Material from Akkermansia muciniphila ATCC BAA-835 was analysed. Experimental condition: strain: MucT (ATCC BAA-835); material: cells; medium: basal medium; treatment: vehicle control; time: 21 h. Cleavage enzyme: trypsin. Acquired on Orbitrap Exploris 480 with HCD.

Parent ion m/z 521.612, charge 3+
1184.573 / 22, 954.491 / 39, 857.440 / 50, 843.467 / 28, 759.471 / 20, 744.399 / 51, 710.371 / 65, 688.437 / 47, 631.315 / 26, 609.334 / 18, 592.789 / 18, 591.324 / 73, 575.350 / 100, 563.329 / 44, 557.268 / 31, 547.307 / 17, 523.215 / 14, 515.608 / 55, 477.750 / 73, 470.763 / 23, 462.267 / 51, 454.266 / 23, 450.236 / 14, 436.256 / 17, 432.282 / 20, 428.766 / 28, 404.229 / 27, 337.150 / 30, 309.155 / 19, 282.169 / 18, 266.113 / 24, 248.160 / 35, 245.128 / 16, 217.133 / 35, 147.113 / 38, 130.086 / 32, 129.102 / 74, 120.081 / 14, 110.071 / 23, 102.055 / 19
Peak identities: 102.055 = a1, 110.071 = H immonium, 120.081 = F immonium, 129.102 = y1-H2O, 130.086 = y1-NH3, 147.113 = y1, 217.133 = internal PF-CO, 245.128 = internal PF, 248.160 = y2, 432.282 = y4, 454.266 = b4-H2O, 477.750 = y8++, 515.608 = p-H2O+++, 523.215 = internal PFYD, 547.307 = y5, 557.268 = b9-H2O++, 591.324 = b5-H2O, 592.789 = b10-H2O++, 609.334 = b5, 710.371 = y6, 857.440 = y7, 954.491 = y8, 1184.573 = b10-H2O
Hits:
1. ETKIHPFYDALTK: 99%
Calculated monoisotopic mass: 1561.8140 Da
Matched intensity: 59%
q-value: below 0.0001
Species: Akkermansia muciniphila
Measured neutral mass: 1561.814 Da
Order not fixed by the main ion series: E1-H5, A10-L11